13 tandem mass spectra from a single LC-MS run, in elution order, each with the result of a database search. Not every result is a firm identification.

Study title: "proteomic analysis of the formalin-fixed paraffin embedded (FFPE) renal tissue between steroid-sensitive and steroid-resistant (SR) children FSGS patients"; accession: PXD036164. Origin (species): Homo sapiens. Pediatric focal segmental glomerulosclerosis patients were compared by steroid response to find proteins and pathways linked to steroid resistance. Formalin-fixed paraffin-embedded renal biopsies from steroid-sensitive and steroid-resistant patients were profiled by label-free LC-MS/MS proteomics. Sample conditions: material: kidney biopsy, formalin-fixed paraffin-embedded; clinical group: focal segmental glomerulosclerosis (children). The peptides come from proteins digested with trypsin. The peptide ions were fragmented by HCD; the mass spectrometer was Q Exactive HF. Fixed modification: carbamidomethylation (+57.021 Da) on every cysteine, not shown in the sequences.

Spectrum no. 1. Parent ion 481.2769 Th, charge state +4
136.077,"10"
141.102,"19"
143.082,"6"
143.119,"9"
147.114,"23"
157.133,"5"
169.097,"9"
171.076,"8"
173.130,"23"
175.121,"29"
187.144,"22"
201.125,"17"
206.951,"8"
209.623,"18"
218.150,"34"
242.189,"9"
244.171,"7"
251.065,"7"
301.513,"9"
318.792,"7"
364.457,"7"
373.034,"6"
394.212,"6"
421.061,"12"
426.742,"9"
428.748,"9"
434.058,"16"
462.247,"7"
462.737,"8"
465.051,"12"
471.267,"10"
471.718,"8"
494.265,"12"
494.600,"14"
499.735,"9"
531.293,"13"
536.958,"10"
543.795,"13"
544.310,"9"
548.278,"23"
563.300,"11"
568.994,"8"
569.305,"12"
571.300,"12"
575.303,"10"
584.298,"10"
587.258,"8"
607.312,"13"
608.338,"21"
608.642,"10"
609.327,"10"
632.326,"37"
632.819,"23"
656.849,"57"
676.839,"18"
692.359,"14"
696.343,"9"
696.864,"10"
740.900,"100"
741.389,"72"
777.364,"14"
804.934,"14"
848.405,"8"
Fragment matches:
147.114: y1+ +K
218.150: y2+ +A
428.748: y7++
543.795: y9++ +TE
656.849: y11++ +PE
692.359: y12++ +A
740.900: y13++ +P
494.265: y13+++
804.934: y14++ +K
536.958: y14+++
608.338: y16+++ +TI
201.125: b2+ +VT
173.130: a2+
494.600: y13+++ M+1
Top candidate: VTIKPAPETEK[Methyl]RPQDAK
Posterior probability: 60%
Other possibilities: VTIKPAPETEKRPQD[Methyl]AK 15%; VTIKPAPETE[Methyl]KRPQDAK 5%; VTIKPAPETEKR[Methyl]PQDAK 5%; another sequence or form 15%
Localization is not certain.
Source protein: Complement C3 (C3, P01024) | Protein positions: 1365-1381

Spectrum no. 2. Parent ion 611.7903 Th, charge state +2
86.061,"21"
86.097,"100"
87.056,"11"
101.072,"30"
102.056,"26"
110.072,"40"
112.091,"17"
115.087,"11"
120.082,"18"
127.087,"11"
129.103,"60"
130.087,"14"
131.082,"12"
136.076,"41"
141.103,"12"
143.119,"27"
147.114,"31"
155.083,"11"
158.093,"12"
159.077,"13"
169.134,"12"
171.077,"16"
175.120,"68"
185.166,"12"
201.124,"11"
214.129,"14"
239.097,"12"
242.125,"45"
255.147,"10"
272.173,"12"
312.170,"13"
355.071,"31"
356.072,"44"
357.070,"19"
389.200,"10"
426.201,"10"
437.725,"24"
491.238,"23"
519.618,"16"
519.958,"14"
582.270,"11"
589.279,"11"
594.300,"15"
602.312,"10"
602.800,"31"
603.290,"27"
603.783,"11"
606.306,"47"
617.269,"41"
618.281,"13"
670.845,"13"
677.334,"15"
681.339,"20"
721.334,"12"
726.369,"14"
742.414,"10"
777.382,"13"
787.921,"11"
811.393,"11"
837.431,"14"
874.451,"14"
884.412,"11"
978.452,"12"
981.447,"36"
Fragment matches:
175.120: y1+ +R
272.173: y2+ +P
606.306: y5+ +YNG
721.334: y6+ +D
981.447: y8+ +PY
242.125: b2+ +[Formyl]-GR
617.269: b5+ +PYD
158.093: y1-NH3+
255.147: y2-NH3+
312.170: y3-NH3+
589.279: y5-NH3+
214.129: a2+
87.056: imm N
136.076: imm Y
Top candidate: [Formyl]-GRPYDYNGPR
Posterior probability: 85%
Other possibilities: another sequence or form 15%
Bond coverage: 5 of 9 | Source protein: Protein disulfide-isomerase A4 (PDIA4, P13667) | Protein positions: 261-270 | Order not shown by the fragments: G1-R2, P3-Y4, Y6-G8

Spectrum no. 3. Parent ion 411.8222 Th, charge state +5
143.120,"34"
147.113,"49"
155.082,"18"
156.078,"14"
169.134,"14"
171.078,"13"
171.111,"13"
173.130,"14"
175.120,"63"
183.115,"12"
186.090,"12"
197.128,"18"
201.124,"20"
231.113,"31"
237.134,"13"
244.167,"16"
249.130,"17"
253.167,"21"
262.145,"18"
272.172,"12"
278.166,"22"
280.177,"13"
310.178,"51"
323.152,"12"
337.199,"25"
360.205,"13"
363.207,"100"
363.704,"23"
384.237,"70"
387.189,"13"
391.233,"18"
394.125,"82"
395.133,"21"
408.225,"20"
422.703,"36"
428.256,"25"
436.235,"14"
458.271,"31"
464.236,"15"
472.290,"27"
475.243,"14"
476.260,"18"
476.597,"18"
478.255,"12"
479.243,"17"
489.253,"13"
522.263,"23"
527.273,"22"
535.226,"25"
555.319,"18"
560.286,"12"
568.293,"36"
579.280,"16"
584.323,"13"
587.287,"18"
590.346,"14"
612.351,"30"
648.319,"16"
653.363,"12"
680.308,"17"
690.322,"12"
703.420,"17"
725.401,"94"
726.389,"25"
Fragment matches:
147.113: y1+ +K
262.145: y2+ +D
464.236: y4+ +TT
680.308: y6+ +TD
489.253: y13+++
280.177: b2+ +K[Methyl]H
337.199: b3+ +G
590.346: b6+ +PVG
703.420: b7+ +L
Top candidate: K[Methyl]HGPVGLLHVDAHTDTTDK
Posterior probability: 40%
Other possibilities: another sequence or form 60%

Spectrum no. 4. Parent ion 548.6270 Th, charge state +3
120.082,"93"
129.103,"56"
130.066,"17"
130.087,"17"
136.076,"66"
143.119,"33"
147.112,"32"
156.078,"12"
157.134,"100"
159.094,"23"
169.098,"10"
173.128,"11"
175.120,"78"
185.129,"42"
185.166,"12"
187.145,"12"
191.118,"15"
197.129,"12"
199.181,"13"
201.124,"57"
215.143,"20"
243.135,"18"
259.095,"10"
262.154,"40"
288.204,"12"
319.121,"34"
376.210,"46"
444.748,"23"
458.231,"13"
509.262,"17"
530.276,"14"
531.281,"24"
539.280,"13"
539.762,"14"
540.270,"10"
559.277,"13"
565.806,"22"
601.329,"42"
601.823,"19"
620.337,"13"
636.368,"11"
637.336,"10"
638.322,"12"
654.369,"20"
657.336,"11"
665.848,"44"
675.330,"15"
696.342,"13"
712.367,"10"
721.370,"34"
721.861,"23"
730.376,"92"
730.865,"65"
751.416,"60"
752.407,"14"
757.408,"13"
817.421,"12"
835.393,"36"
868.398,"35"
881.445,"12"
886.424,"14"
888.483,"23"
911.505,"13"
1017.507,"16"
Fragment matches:
175.120: y1+ +R
675.330: y5+
888.483: y7+ +AK[Methyl]
444.748: y7++
1017.507: y8+ +E
509.262: y8++
565.806: y9++ +L
601.329: y10++ +A
665.848: y11++ +E
730.376: y12++ +E
185.129: b2+ +AL
657.336: y11-NH3++
721.370: y12-H2O++
721.861: y12-NH3++
157.134: a2+
Top candidate: ALEEALEAK[Methyl]EELER
Posterior probability: 85%
Other possibilities: another sequence or form 15%
Bond coverage: 8 of 13 | Source protein: Myosin-11 (MYH11, P35749) | Protein positions: 1491-1504 | Order not shown by the fragments: A1-L2, A8-K9, E10-E13

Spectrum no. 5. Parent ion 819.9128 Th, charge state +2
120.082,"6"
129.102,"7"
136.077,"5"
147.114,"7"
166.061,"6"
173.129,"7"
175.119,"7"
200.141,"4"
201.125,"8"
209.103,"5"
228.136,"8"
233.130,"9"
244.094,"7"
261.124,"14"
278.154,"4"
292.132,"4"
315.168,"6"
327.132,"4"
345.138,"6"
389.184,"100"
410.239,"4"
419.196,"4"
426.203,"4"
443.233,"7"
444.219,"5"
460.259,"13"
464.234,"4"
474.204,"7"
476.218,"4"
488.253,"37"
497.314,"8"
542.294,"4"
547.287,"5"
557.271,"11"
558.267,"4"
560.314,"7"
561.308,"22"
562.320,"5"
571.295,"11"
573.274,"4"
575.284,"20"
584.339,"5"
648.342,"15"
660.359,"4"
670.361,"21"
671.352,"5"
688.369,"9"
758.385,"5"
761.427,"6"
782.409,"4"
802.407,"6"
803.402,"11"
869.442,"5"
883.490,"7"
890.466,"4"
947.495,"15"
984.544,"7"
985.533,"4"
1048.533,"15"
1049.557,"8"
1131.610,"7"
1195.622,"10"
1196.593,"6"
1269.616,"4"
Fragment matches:
147.114: y1+ +K
561.308: y5+
648.342: y6+ +S
761.427: y7+ +I
890.466: y8+ +E
947.495: y9+ +G
1048.533: y10+ +T
1195.622: y11+ +F
201.125: b2+ +VT
444.219: b5+ +N[Deamidated]GA
129.102: y1-H2O+
426.203: b5-H2O+
573.274: b6-H2O+
173.129: a2+
244.094: int(N[Deamidated]GA)
120.082: imm F
Top candidate: VTN[Deamidated]GAFTGEISP[Oxidation]GMIK
Posterior probability: 70%
Other possibilities: VTN[Deamidated]GAFTGEISPGM[Oxidation]IK 20%
Localization is not certain.
Source protein: Triosephosphate isomerase (TPI1, P60174) | Protein positions: 70-85

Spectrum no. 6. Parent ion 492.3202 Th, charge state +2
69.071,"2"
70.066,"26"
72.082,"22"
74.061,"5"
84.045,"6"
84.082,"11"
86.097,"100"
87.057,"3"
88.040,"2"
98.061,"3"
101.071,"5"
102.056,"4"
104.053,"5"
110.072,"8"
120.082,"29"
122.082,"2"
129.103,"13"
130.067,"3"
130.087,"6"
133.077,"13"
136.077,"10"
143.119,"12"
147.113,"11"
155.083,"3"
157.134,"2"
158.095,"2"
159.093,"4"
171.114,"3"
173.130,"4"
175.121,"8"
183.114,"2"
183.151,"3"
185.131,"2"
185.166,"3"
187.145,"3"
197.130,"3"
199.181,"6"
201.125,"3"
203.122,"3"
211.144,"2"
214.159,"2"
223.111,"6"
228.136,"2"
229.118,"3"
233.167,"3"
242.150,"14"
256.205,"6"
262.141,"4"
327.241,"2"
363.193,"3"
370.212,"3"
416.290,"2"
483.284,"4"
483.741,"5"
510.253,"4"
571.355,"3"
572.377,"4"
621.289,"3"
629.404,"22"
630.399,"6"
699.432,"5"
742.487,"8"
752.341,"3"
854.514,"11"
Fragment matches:
147.113: y1+ +K
416.290: y3+ +K[Formyl]L
572.377: y5+ +GV
629.404: y6+ +G
742.487: y7+ +I
242.150: b3+ +AGL
129.103: y1-H2O+
130.087: y1-NH3+
101.071: a2+
214.159: a3+
143.119: int(GL-CO)
171.114: int(GL)
228.136: int(IGG)
370.212: int(GGVK[Formyl])
72.082: imm V
84.082: imm K-NH3
86.097: imm L/I
Top candidate: AGLIGGVK[Formyl]LK
Posterior probability: 90%
Bond coverage: 5 of 9 | Source protein: Aromatic-L-amino-acid decarboxylase (DDC, P20711) | Protein positions: 198-207 | Order not shown by the fragments: A1-L3, G6-V7, K8-L9

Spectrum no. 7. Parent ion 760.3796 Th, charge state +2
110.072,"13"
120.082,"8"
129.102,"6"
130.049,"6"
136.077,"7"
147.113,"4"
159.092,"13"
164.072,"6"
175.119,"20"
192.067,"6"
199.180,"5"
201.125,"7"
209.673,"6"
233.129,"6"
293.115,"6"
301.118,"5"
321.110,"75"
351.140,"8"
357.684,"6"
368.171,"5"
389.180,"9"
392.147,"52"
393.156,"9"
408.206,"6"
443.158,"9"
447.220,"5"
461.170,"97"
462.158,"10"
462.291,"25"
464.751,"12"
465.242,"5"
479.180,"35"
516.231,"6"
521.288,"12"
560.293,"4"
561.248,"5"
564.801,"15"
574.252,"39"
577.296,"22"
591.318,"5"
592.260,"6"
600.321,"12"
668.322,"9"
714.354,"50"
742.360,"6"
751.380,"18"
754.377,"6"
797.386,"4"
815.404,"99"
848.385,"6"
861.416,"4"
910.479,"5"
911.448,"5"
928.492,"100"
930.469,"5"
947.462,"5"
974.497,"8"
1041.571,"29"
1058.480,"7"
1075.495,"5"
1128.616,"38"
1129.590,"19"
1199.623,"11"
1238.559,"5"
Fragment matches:
175.119: y1+ +R
577.296: y5+
714.354: y6+ +H
357.684: y6++
815.404: y7+ +T
408.206: y7++
928.492: y8+ +L
464.751: y8++
1041.571: y9+ +I
521.288: y9++
1128.616: y10+ +S
564.801: y10++
1199.623: y11+ +A
600.321: y11++
192.067: b1+ +[Formyl]-Y
321.110: b2+ +E
392.147: b3+ +A
479.180: b4+ +S
592.260: b5+ +I
1058.480: b9+
797.386: y7-H2O+
910.479: y8-H2O+
911.448: y8-NH3+
591.318: y11-H2O++
461.170: b4-H2O+
574.252: b5-H2O+
164.072: a1+
293.115: a2+
751.380: p-H2O++
201.125: int(SI)
110.072: imm H
136.077: imm Y
Top candidate: [Formyl]-YEASILTHDSSIR
Posterior probability: 90%
Bond coverage: 10 of 12 | Source protein: Fibrinogen gamma chain (FGG, P02679) | Protein positions: 122-134 | Order not shown by the fragments: S10-I12

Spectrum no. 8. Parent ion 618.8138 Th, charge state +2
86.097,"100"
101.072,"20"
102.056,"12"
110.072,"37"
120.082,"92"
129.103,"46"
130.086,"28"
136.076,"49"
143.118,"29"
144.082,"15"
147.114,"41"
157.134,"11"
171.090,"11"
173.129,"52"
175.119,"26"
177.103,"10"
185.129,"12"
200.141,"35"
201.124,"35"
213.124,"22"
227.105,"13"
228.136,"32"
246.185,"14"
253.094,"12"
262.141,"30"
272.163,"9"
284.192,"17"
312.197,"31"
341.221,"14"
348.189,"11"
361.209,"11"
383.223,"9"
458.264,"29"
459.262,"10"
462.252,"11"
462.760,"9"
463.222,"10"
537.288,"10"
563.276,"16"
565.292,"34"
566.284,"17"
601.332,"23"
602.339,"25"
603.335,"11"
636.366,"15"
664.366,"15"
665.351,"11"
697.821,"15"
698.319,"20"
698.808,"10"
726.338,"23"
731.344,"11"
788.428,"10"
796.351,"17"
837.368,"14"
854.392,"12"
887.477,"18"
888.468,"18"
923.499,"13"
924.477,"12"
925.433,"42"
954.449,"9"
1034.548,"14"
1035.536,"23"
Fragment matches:
147.114: y1+ +K
246.185: y2+ +V
361.209: y3+ +D
563.276: y5+ +SD
726.338: y6+ +Y
854.392: y7+ +Q
925.433: y8+ +A
463.222: y8++
213.124: b2+ +[Formyl]-IA
312.197: b3+ +V
383.223: b4+ +A
129.103: y1-H2O+
130.086: y1-NH3+
837.368: y7-NH3+
185.129: a2+
284.192: a3+
86.097: imm L/I
101.072: imm Q
136.076: imm Y
Top candidate: [Formyl]-IAVAQYSDDVK
Posterior probability: 85%
Other possibilities: another sequence or form 15%
Bond coverage: 8 of 10 | Source protein: Collagen alpha-3(VI) chain (COL6A3, P12111) | Protein positions: 875-885 | Order not shown by the fragments: I1-A2, S7-D8

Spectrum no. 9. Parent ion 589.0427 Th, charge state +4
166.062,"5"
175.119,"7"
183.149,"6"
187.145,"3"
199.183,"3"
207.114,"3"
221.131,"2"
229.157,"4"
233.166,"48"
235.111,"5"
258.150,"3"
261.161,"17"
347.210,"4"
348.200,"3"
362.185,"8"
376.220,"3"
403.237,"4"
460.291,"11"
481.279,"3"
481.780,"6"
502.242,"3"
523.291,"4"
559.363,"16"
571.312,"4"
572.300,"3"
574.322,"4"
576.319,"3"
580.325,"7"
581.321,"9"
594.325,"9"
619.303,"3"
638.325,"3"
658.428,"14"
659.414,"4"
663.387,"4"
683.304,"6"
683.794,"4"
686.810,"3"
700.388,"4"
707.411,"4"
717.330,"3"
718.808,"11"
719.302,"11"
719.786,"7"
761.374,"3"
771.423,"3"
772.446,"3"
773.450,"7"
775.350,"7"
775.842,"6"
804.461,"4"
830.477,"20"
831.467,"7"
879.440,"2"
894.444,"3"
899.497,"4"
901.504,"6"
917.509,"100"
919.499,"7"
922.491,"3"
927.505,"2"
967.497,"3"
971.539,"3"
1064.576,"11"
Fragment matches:
376.220: y3+ +TQK
523.291: y4+ +F
594.325: y5+ +A
707.411: y6+ +L
804.461: y7+ +P
718.808: b13++
775.350: b14++ +L
576.319: y5-H2O+
894.444: y16-NH3++
Top candidate: KGDTFSCM[Oxidation]VGHEALPLAFTQK
Posterior probability: 35%
Other possibilities: another sequence or form 65%

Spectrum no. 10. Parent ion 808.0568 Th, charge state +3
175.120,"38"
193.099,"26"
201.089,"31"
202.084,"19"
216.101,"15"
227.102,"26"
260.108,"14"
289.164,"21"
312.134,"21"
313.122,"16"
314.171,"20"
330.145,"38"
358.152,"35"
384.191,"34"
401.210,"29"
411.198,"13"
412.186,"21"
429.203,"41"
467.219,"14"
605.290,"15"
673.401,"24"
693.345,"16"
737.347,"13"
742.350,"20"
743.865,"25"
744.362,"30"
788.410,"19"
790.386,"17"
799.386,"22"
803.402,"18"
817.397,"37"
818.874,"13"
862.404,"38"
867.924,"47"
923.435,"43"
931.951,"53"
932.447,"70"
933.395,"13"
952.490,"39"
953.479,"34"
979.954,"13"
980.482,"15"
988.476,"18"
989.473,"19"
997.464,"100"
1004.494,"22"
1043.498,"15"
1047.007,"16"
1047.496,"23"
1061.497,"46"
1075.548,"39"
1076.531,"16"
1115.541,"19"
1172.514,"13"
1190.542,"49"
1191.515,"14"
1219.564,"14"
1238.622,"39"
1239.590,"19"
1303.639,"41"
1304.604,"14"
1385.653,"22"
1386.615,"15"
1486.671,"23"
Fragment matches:
175.120: y1+ +R
289.164: y2+ +N
673.401: y5+ +K[Methyl]LE
1004.494: y8+ +SED
1075.548: y9+ +A
1238.622: y10+ +Y
1385.653: y11+ +F
693.345: y11++
743.865: y12++ +T
817.397: y13++ +F
867.924: y14++ +T
931.951: y15++ +Q
997.464: y16++ +M
1047.007: y17++ +V
216.101: b3+ +AGS
330.145: b4+ +N
429.203: b5+ +V
201.089: y3-NH3++
923.435: y15-NH3++
988.476: y16-H2O++
312.134: b4-H2O+
411.198: b5-H2O+
412.186: b5-NH3+
202.084: int(SN)
260.108: int(MQ)
744.362: y12++ M+1
932.447: y15++ M+1
Top candidate: AGSNVMQTFTFYASEDK[Methyl]LENR
Posterior probability: 65%
Other possibilities: AGSNVMQTFTFYASEDKLE[Methyl]NR 20%; another sequence or form 15%
Localization is not certain.
Source protein: Betaine--homocysteine S-methyltransferase 1 (BHMT, Q93088) | Protein positions: 66-86

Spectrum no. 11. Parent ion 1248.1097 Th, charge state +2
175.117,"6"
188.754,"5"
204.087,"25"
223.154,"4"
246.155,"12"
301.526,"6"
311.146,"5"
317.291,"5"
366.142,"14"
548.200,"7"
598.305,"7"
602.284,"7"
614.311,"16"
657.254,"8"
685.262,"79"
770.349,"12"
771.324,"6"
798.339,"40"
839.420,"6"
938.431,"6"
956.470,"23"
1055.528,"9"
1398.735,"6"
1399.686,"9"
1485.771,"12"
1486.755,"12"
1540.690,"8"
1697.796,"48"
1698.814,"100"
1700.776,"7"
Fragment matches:
175.117: y1+ +R
246.155: y2+ +A
602.284: y6+
956.470: y10+
1055.528: y11+ +V
1398.735: y14+ +PFV
1485.771: y15+ +S
548.200: b4+
685.262: b5+ +H
798.339: b6+ +I
770.349: b13++
938.431: b17-H2O++
Top candidate: [Formyl]-FNEEHIPDSPFVVPVASPSGDAR
Posterior probability: 35%
Other possibilities: another sequence or form 65%

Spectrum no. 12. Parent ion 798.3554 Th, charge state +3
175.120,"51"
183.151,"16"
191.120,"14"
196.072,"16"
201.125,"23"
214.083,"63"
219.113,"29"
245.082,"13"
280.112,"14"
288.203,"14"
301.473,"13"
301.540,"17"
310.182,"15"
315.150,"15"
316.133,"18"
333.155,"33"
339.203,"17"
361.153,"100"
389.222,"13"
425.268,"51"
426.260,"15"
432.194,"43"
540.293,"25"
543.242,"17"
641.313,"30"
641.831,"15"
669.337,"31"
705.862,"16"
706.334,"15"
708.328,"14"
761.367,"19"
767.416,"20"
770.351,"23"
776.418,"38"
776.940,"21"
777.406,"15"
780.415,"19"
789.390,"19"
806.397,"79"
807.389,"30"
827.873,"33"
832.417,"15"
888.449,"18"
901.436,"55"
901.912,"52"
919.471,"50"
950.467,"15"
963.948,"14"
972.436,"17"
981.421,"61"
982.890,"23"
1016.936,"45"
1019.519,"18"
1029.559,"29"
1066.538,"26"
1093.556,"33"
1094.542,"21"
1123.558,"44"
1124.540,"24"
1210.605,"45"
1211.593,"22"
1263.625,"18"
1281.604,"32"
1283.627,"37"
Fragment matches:
175.120: y1+ +R
288.203: y2+ +L
425.268: y3+ +H
540.293: y4+ +D
669.337: y5+ +E
806.397: y6+ +H
919.471: y7+ +I
1066.538: y8+ +F
1123.558: y9+ +G
1210.605: y10+ +S
641.313: y11++ +A
770.351: y13++ +EE
827.873: y14++ +D
981.421: y16++ +CF
1016.936: y17++ +A
214.083: b2+ +[Formyl]-NA
361.153: b3+ +F
432.194: b4+ +A
1263.625: y11-H2O+
761.367: y13-H2O++
972.436: y16-H2O++
196.072: b2-H2O+
333.155: a3+
191.120: int(AF-CO)
219.113: int(AF)
Top candidate: [Formyl]-NAFACFDEEASGFIHEDHLR
Posterior probability: 90%
Bond coverage: 16 of 19 | Source protein: Myosin regulatory light polypeptide 9 (MYL9, P24844) | Protein positions: 105-124 | Order not shown by the fragments: N1-A2, C5-F6

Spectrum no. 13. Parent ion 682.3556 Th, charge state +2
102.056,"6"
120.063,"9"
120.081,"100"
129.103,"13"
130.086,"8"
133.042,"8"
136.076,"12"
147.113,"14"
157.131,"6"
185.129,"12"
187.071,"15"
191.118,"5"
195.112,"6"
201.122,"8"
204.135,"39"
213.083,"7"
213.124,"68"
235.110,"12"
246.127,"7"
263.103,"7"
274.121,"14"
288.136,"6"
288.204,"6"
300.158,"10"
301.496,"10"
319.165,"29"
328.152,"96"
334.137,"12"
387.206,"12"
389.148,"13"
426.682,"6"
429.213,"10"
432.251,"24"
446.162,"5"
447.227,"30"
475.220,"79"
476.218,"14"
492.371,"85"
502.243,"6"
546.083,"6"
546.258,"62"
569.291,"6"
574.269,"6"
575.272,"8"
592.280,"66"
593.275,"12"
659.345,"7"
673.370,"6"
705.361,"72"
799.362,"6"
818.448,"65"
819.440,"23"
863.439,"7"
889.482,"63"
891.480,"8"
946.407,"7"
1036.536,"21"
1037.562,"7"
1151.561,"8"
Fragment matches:
147.113: y1+ +K
204.135: y2+ +G
319.165: y3+ +D
432.251: y4+ +L
592.280: y5+ +C
705.361: y6+ +L
818.448: y7+ +L
889.482: y8+ +A
213.124: b2+ +[Formyl]-LA
328.152: b3+ +D
475.220: b4+ +F
546.258: b5+ +A
659.345: b6+ +L
129.103: y1-H2O+
130.086: y1-NH3+
574.269: y5-H2O+
195.112: b2-H2O+
185.129: a2+
300.158: a3+
447.227: a4+
187.071: int(AD)
235.110: int(DF-CO)
246.127: int(LC-CO)
263.103: int(DF)
274.121: int(LC)
387.206: int(LLC)
389.148: int(CLD)
120.081: imm F
Top candidate: [Formyl]-LADFALLCLDGK
Posterior probability: 90%
Bond coverage: 10 of 11 | Source protein: Lactotransferrin (LTF, P02788) | Protein positions: 587-598 | Order not shown by the fragments: L1-A2